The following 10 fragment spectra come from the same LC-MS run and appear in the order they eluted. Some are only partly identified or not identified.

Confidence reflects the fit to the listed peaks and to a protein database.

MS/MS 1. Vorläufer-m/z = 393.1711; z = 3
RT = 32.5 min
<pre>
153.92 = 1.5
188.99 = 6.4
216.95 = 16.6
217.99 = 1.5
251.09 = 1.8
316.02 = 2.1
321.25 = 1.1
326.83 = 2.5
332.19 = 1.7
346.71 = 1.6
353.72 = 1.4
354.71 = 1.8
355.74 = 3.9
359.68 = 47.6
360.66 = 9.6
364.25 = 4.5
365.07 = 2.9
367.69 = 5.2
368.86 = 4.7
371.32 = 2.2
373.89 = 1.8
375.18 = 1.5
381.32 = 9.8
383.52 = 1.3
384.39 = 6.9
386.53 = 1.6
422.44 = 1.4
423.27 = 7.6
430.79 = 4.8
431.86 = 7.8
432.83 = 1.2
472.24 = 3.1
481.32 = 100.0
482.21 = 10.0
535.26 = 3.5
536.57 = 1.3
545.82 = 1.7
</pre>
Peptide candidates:
1. SEVQAHS(+79.97)PSR 0.85
2. SEVQAHSPS(+79.97)R 0.15
Mods: phosphorylation on S7
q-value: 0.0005
Ions assigned, assuming the first:
367.69	y6²⁺
481.32	y8²⁺
216.95	b2
316.02	b3
326.83	b6²⁺
188.99	a2

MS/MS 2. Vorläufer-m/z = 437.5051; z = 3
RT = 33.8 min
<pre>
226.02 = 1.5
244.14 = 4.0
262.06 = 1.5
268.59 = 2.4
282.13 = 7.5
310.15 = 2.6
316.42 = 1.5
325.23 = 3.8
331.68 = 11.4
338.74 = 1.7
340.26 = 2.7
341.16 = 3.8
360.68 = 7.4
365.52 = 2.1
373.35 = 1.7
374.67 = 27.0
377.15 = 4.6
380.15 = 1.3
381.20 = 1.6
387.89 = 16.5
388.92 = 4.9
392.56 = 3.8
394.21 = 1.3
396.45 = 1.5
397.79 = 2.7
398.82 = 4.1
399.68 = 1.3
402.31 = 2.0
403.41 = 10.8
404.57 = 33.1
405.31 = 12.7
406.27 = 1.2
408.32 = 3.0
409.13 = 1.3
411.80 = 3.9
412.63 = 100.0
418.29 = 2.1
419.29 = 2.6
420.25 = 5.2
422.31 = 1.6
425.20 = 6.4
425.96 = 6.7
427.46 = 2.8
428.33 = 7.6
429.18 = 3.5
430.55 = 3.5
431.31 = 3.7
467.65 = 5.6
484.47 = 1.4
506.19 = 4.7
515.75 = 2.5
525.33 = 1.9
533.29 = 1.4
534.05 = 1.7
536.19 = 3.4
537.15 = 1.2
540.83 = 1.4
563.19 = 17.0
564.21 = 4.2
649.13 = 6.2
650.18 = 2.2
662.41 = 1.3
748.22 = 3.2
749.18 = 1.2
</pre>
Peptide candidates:
1. S(+79.97)HSAGEVGEDSR 0.50
2. SHS(+79.97)AGEVGEDSR 0.45
Ions assigned, assuming the first:
377.15	y3
506.19	y4
563.19	y5
331.68	y6²⁺
649.13	b6
748.22	b7
374.67	b7²⁺
403.41	b8²⁺
467.65	b9²⁺
244.14	y2-H2O
404.57	prec-H3PO4³⁺
564.21	y5+i
749.18	b7+i

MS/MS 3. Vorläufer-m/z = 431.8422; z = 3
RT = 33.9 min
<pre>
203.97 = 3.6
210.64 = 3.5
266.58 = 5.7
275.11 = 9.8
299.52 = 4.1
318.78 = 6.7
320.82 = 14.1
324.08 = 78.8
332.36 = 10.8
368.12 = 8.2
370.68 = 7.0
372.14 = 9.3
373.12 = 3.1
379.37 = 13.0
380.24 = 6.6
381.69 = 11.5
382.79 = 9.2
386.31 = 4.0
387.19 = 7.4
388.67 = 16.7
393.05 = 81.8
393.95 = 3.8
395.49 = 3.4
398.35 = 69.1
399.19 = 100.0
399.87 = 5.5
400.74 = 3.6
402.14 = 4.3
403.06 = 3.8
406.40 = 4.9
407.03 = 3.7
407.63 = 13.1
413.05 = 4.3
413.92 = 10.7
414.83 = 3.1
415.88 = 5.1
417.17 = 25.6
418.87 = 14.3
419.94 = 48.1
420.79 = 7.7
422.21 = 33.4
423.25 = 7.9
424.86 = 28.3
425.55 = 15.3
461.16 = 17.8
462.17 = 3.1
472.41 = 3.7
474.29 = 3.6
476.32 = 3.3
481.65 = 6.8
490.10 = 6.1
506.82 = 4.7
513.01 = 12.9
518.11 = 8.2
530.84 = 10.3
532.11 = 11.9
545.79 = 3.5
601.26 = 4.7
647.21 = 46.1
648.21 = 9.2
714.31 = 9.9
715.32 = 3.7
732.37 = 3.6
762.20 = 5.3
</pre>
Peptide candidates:
1. HNS(+79.97)VEDAEQGK 0.99
Mods: phosphorylation on S3
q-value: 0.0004
Ions assigned:
203.97	y2
461.16	y4
532.11	y5
266.58	y5²⁺
388.67	y7²⁺
418.87	b3
518.11	b4
762.20	b6
381.69	b6²⁺
417.17	b7²⁺
481.65	b8²⁺
545.79	b9²⁺
275.11	b5-H3PO4²⁺
368.12	b7-H3PO4²⁺
324.08	y6²⁺ or b5²⁺
332.36	y3 or b6-H3PO4²⁺
647.21	y6 or b5
399.19	prec-H3PO4³⁺
462.17	y4+i

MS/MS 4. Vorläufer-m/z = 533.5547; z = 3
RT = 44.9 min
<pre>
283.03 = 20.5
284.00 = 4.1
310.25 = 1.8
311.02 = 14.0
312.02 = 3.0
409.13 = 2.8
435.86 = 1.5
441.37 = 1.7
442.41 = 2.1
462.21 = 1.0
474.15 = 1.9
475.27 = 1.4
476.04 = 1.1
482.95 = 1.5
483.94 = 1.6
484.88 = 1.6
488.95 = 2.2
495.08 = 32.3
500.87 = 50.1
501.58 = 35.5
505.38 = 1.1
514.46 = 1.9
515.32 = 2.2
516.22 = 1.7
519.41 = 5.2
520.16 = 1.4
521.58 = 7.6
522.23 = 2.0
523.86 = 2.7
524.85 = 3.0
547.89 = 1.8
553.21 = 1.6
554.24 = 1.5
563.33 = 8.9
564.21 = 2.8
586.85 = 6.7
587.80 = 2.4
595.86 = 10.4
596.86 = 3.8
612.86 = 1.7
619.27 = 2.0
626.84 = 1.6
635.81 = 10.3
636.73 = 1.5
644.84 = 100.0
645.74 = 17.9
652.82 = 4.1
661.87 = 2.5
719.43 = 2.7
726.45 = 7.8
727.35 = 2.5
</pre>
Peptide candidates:
1. FYYSSGSSS(+79.97)PTHAK 0.35
2. FYYSSGS(+79.97)SSPTHAK 0.20
3. FYYSS(+79.97)GSSSPTHAK 0.20
4. FYYS(+79.97)SGSSSPTHAK 0.15
Ions assigned, assuming the first:
644.84	y12²⁺
726.45	y13²⁺
311.02	b2
595.86	y12-H3PO4²⁺
635.81	y12-H2O²⁺
283.03	a2
563.33	y11²⁺ or b10-H2O²⁺
500.87	prec-H3PO4³⁺

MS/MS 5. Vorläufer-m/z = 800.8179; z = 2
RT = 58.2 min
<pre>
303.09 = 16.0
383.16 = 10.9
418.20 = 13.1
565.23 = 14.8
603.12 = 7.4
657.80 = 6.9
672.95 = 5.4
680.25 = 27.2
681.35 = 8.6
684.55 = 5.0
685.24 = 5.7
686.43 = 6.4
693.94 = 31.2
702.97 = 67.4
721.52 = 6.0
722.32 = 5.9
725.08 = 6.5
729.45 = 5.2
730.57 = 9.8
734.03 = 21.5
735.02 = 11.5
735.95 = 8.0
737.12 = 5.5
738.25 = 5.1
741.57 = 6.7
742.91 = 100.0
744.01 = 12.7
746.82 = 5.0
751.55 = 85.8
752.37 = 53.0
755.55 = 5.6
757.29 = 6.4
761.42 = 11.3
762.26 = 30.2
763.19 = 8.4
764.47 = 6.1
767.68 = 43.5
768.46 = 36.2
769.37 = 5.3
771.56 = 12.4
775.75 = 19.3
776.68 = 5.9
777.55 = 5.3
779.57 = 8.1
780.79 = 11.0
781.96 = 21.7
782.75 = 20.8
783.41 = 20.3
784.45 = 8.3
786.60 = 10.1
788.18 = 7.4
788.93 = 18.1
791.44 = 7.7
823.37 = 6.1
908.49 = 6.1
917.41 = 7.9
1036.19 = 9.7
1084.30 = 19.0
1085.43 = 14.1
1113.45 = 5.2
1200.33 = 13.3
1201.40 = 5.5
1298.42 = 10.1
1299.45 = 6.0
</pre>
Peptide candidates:
1. LTSVSS(+79.97)S(+79.97)VDFDQR 0.50
2. LTSVS(+79.97)SS(+79.97)VDFDQR 0.25
3. LTSVS(+79.97)S(+79.97)SVDFDQR 0.20
Ions assigned, assuming the first:
303.09	y2
418.20	y3
565.23	y4
680.25	y5
1113.45	y8
1200.33	y9
693.94	y11²⁺
1036.19	b9
1298.42	b11
762.26	y6-NH3
383.16	b4-H2O
823.37	b8-H3PO4
751.55	prec-H3PO4²⁺
681.35	y5+i
763.19	y6-NH3+i

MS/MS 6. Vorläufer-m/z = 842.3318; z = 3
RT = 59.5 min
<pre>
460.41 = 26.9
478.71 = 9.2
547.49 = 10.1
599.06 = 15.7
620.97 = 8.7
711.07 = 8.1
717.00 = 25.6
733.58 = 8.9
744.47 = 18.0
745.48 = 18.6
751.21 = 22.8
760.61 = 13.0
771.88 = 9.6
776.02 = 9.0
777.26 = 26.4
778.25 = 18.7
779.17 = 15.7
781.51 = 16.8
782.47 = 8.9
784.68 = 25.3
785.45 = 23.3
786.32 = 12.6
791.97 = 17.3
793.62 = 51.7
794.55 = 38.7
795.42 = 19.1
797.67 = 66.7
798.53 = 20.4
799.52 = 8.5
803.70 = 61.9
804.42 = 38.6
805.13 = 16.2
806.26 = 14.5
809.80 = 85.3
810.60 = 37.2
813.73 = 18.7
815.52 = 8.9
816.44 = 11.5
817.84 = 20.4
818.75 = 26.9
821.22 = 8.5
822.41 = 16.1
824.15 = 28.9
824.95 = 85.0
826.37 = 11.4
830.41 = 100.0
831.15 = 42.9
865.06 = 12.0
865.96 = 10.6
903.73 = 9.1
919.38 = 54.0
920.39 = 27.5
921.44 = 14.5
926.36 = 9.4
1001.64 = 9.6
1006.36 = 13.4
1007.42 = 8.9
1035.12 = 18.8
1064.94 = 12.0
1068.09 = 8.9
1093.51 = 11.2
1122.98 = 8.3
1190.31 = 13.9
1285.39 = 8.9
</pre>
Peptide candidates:
1. ETC(+57.02)S(+79.97)PVSEGEEFSSPATNTC(+57.02)GAK 0.55
2. ETC(+57.02)SPVS(+79.97)EGEEFSSPATNTC(+57.02)GAK 0.30
Ions assigned, assuming the first:
822.41	y8
919.38	y9
1006.36	y10
1093.51	y11
547.49	y11²⁺
620.97	y12²⁺
1068.09	y20²⁺
1285.39	b11
717.00	b12²⁺
760.61	b13²⁺
803.70	b14²⁺
751.21	y7 or b13-H2O²⁺
809.80	prec-H3PO4³⁺
920.39	y9+i
1007.42	y10+i

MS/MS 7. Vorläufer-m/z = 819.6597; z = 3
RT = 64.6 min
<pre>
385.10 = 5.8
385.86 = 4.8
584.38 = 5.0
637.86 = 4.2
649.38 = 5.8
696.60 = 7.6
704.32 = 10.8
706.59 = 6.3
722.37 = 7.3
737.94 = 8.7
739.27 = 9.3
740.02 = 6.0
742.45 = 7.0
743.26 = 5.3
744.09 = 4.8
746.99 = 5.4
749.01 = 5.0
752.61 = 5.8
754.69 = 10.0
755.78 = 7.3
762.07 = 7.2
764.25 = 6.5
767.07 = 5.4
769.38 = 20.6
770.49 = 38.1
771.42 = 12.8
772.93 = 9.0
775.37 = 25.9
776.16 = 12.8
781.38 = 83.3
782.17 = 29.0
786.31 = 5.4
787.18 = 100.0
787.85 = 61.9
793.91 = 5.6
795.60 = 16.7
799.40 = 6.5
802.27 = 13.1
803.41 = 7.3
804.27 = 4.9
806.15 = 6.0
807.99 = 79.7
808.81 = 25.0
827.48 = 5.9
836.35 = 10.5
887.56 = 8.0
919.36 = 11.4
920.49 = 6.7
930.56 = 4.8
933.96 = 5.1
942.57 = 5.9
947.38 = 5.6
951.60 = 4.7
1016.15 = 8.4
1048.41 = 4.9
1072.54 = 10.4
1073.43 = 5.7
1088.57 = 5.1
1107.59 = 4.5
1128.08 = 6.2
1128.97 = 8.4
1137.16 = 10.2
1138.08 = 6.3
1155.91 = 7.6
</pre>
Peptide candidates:
1. IAELEEERS(+79.97)QGSTSNS(+79.97)DWMK 0.55
2. IAELEEERSQGS(+79.97)TSNS(+79.97)DWMK 0.25
3. IAELEEERS(+79.97)QGSTS(+79.97)NSDWMK 0.10
Ions assigned, assuming the first:
947.38	y7
1048.41	y8
1016.15	y16²⁺
1072.54	y17²⁺
1137.16	y18²⁺
799.40	b14²⁺
1155.91	b19²⁺
584.38	b10-H3PO4²⁺
787.18	prec-H3PO4³⁺

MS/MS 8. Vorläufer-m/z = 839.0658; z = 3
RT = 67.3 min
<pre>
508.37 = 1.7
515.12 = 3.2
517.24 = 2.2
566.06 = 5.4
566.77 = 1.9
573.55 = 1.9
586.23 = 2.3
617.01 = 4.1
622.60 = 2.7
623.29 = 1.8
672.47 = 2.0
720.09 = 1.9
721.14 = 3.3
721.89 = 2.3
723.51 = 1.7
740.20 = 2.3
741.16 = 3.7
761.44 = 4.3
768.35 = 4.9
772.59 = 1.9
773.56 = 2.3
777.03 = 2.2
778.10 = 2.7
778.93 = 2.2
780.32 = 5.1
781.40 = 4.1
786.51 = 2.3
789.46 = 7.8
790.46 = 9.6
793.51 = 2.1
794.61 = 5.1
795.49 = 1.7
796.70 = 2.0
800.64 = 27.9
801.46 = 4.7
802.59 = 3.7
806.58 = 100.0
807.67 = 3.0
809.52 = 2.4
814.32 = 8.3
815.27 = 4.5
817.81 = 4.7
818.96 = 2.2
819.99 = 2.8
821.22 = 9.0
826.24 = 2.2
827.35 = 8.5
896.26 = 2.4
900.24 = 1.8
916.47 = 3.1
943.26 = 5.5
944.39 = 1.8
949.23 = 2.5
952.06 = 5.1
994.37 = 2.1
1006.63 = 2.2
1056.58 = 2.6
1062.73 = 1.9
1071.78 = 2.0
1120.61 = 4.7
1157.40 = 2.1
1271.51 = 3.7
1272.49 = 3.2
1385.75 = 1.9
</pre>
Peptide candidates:
1. DRSSS(+79.97)APNVHINTIEPVNIDEK 0.35
2. DRS(+79.97)SSAPNVHINTIEPVNIDEK 0.35
3. DRSS(+79.97)SAPNVHINTIEPVNIDEK 0.25
Ions assigned, assuming the first:
814.32	y7
1056.58	y9
1157.40	y10
1271.51	y11
761.44	y13²⁺
916.47	y16²⁺
952.06	y17²⁺
800.64	y21³⁺
994.37	b9
1120.61	b20²⁺
790.46	b21³⁺
515.12	b5-H3PO4
586.23	b6-H3PO4
896.26	b9-H3PO4
517.24	b10-H3PO4²⁺
806.58	prec-H3PO4³⁺
815.27	y7+i
1272.49	y11+i

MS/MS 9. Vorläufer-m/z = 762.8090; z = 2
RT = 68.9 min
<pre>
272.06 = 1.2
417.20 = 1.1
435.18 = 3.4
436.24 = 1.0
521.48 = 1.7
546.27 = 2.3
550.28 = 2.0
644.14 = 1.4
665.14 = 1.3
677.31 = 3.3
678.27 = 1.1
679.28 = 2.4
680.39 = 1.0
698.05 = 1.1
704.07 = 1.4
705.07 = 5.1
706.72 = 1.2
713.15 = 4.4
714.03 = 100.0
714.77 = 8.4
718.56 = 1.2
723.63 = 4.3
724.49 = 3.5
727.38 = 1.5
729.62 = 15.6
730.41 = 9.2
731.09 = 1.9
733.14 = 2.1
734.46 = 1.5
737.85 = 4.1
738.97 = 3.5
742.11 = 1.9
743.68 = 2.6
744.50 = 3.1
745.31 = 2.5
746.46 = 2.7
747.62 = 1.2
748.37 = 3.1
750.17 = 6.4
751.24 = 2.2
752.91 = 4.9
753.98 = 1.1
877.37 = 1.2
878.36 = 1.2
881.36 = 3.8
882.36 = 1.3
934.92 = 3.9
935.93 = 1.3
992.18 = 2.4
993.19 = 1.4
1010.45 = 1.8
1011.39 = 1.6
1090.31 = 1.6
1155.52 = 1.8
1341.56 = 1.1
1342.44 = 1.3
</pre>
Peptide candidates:
1. LS(+79.97)YAEMAEDYPR 0.99
Mods: phosphorylation on S2
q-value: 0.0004
Ions assigned:
435.18	y3
679.28	y5
750.17	y6
881.36	y7
733.14	y6-NH3
417.20	b4-H3PO4
546.27	b5-H3PO4
677.31	b6-H3PO4
748.37	b7-H3PO4
877.37	b8-H3PO4
1155.52	b10-H3PO4
714.03	prec-H3PO4²⁺
436.24	y3+i
678.27	b6-H3PO4+i
680.39	y5+i
751.24	y6+i
882.36	y7+i

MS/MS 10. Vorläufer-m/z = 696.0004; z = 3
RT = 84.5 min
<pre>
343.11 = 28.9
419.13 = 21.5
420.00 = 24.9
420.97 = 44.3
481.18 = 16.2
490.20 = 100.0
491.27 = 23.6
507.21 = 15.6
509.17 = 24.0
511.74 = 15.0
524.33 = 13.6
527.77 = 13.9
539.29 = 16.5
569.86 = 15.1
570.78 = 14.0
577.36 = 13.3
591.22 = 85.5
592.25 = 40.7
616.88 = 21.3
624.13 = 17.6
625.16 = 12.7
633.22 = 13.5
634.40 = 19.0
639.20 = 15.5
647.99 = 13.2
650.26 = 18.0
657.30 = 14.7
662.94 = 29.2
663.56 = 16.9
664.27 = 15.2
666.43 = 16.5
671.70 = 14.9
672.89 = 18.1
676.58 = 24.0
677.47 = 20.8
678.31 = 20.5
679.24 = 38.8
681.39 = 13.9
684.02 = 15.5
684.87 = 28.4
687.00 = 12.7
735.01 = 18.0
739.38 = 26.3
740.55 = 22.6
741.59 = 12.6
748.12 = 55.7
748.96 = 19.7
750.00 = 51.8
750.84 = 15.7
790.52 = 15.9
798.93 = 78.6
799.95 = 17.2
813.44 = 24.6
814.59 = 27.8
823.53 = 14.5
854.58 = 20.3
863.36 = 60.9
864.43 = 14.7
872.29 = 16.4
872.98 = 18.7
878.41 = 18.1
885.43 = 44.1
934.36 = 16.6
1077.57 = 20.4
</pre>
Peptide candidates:
1. KGSIS(+79.97)DGSNILDEVTFPAR 0.40
2. KGS(+79.97)ISDGSNILDEVTFPAR 0.40
3. KGSISDGS(+79.97)NILDEVTFPAR 0.10
Ions assigned, assuming the first:
343.11	y3
490.20	y4
591.22	y5
934.36	y8
524.33	y9²⁺
681.39	y12²⁺
634.40	b12²⁺
748.12	b14²⁺
798.93	b15²⁺
527.77	b11-H3PO4²⁺
750.00	b15-H3PO4²⁺
823.53	b16-H3PO4²⁺
863.36	b16-H2O²⁺
650.26	b6-H2O or b13-H3PO4²⁺
872.29	b16²⁺ or b17-H3PO4²⁺
663.56	prec-H3PO4³⁺
491.27	y4+i
592.25	y5+i

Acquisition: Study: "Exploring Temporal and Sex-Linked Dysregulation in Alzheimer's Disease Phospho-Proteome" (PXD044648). Species of origin: Mus musculus. Hippocampus lysed in 2% SDS with protease/phosphatase inhibitors, FASP digestion with LysC/trypsin, C18 desalting, TiO2 phosphopeptide enrichment; 300 ng injected, randomized; NanoAcquity UPLC with Orbitrap Elite LC-MS/MS. Sample details: material: hippocampus; time: 9 months of age; extract: TiO2-enriched phosphopeptides. Digestion: trypsin. Precursors were fragmented using CID; instrument: LTQ Orbitrap Elite. Fragment masses are of low resolution, good to about 0.5 m/z.